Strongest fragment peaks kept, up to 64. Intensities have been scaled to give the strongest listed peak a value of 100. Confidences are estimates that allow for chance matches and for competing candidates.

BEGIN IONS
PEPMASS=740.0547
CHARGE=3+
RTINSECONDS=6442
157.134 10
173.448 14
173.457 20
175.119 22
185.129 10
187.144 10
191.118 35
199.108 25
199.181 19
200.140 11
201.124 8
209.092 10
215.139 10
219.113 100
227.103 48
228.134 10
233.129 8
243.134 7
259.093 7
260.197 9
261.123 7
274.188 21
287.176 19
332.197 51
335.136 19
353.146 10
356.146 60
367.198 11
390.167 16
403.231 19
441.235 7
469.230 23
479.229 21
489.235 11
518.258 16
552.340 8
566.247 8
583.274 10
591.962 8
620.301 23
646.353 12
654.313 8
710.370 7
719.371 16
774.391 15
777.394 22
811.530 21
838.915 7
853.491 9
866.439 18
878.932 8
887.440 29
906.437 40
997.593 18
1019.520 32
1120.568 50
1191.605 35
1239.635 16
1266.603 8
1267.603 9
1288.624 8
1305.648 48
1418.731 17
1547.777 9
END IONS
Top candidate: FAILPEELNATIEMKDEVR
Match probability: 0.99
Mods: none
Calculated monoisotopic mass: 2217.1351 Da
From protein: Inner membrane protein CreD (HMPREF0397_1237, D5RDF2)
Taxon: Fusobacterium nucleatum
Precursor neutral mass: 2217.142 Da
Residues the ladder does not order: F1-A2
Identified fragments: 175.12 -> y(1), 274.19 -> y(2), 403.23 -> y(3), 518.26 -> y(4), 646.35 -> y(5), 777.39 -> y(6), 906.44 -> y(7), 1019.52 -> y(8), 1120.57 -> y(9), 1191.61 -> y(10), 1305.65 -> y(11), 1418.73 -> y(12), 1547.78 -> y(13), 774.39 -> y(13)++, 838.92 -> y(14)++, 887.44 -> y(15)++, 219.11 -> b(2), 332.20 -> b(3), 1288.62 -> y(11)-NH3, 878.93 -> y(15)-NH3++, 191.12 -> a(2), 157.13 -> int AI-CO, 185.13 -> int AI, 187.14 -> int TI-CO, 199.11 -> int PE-CO, 200.14 -> int LN-CO, 209.09 -> int PE-H2O, 215.14 -> int TI, 227.10 -> int PE, 228.13 -> int LN, 243.13 -> int EL, 259.09 -> int EE, 356.15 -> int PEE, 469.23 -> int LPEE, 583.27 -> int PEELN, 654.31 -> int PEELNA

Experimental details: The biological source of the sample is Fusobacterium nucleatum subsp. nucleatum ATCC 23726. Experimental condition: strain: ATCC 23726; material: cells; genome: NZ_CP028109.1. Proteolysis was carried out with trypsin. The instrument in this experiment was Orbitrap Fusion; ions were fragmented by HCD.